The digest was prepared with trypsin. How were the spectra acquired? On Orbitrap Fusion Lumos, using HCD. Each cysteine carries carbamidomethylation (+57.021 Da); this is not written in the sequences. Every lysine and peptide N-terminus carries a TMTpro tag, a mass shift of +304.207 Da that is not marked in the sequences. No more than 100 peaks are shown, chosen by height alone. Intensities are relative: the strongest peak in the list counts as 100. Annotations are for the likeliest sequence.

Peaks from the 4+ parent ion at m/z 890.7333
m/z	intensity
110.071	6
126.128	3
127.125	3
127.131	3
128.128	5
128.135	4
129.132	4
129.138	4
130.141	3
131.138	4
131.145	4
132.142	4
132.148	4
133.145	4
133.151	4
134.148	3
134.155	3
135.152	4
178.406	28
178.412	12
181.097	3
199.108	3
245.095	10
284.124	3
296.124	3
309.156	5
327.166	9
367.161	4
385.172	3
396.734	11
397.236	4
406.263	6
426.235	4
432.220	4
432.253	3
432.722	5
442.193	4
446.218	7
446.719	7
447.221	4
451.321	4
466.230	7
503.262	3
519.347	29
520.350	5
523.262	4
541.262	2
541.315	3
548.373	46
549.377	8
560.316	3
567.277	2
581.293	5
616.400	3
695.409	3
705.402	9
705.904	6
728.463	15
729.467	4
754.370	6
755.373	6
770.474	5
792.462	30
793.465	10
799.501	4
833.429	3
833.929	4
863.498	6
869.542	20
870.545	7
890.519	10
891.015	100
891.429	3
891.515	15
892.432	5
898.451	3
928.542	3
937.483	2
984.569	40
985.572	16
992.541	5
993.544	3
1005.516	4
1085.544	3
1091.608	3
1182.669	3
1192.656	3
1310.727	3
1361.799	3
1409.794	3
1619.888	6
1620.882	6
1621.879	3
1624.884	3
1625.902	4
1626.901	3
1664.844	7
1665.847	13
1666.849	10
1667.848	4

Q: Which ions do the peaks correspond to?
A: y1 451.321 | y2 548.373 | y3 695.409 | y4 792.462 | y4++ 396.734 | y5 863.498 | y5++ 432.253 | y6 992.541 | y7 1091.608 | y8 1192.656 | b1 406.263 | b2 519.347 | b3 616.400 | b5 770.474 | b6 869.542 | b7 984.569 | b9 1182.669 | b10 1310.727 | b11 1409.794 | y4-CH4SO 728.463 | y5-CH4SO 799.501 | y6-CH4SO 928.542 | y13-CH4SO 1625.902 | internal-PT-H2O 181.097 | internal-PT 199.108 | internal-PM[Oxidation] 245.095 | internal-PEG 284.124 | internal-PTQ-H2O 309.156 | internal-PTQ 327.166 | internal-PEGT 385.172 | internal-PTQV 426.235 | internal-DPTQ 442.193 | internal-PPGVD 466.230 | internal-PGVDPT 567.277 | reporter 126.128 | reporter 127.125 | reporter 127.131 | reporter 128.128 | reporter 128.135 | reporter 129.132 | reporter 129.138 | reporter 130.141 | reporter 131.138 | reporter 131.145 | reporter 132.142 | reporter 132.148 | reporter 133.145 | reporter 133.151 | reporter 134.148 | reporter 134.155 | reporter 135.152 | y4++ iso1 397.236 | b2 iso1 520.350 | y2 iso1 549.377 | y4-CH4SO iso1 729.467 | y4 iso1 793.465 | b6 iso1 870.545 | b7 iso1 985.572 | y6 iso1 993.544 | y13-CH4SO iso1 1626.901

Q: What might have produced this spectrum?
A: TLPPGVDPTQVSSSLSPEGTLTVEAPM[Oxidation]PK
Est. probability: 0.99

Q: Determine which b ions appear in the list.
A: b1, b2, b3, b5, b6, b7, b9, b10 and b11.

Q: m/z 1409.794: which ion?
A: The ion observed at m/z 1409.794 is b11. It represents the first 11 residues (TLPPGVDPTQV), charge 1+.